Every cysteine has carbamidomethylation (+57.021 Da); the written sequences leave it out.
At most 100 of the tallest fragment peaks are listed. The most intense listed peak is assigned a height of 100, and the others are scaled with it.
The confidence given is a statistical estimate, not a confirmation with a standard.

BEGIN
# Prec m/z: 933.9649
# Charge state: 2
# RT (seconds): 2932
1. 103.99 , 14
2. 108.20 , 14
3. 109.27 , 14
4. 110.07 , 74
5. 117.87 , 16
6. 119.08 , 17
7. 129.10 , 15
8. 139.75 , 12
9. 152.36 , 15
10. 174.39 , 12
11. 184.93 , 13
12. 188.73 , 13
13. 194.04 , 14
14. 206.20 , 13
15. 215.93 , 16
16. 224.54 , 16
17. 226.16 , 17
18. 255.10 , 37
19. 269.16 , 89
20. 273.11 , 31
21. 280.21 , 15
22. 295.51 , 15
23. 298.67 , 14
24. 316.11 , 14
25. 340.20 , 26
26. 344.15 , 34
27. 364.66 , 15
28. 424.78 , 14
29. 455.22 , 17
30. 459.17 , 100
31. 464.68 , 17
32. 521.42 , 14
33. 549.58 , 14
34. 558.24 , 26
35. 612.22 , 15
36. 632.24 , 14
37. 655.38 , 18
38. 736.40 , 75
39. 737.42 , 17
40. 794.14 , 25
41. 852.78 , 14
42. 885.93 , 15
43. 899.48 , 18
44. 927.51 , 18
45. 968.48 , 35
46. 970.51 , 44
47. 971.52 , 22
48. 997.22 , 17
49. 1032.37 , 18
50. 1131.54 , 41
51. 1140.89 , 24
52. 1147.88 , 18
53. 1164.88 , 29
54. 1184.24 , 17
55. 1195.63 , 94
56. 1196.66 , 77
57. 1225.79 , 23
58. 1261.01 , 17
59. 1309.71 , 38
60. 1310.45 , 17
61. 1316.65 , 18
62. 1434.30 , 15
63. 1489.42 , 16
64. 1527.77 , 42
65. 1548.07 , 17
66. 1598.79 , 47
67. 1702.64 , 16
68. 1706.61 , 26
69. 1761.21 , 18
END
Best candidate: [Acetyl]-TEADVNPKAYPLADAHL
Confidence: 0.99
Modifications: acetylation on the N-terminus
Precursor error: -0.4 ppm
Cleavages seen: 11 of 16
Protein: NHP2-like protein 1 (SNU13, P55769)
Protein's organism: Homo sapiens
Residues whose order the peaks leave open: T1-E2, P7-K8, P11-A13, H16-L17
What each peak is:
Imm-H	110.07
internal-PK	226.16
b2-H2O	255.10
y2	269.16
b2	273.11
internal-EAD	316.11
y3	340.20
b3	344.15
y4	455.22
b4	459.17
b5	558.24
y7	736.40
y8	899.48
b9	968.48
y9	970.51
b10	1131.54
y11	1195.63
y12	1309.71
b15	1598.79

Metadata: The biological material was derived from Homo sapiens. The study builds a mass spectrometry based draft of the human proteome from many human tissues, body fluids and cell lines, with the aim of detecting as many proteins as possible, including 'missing proteins'. These runs appear to be the adopted collection in which each sample was split into about 24 fractions, each measured separately. The fragments were produced by HCD.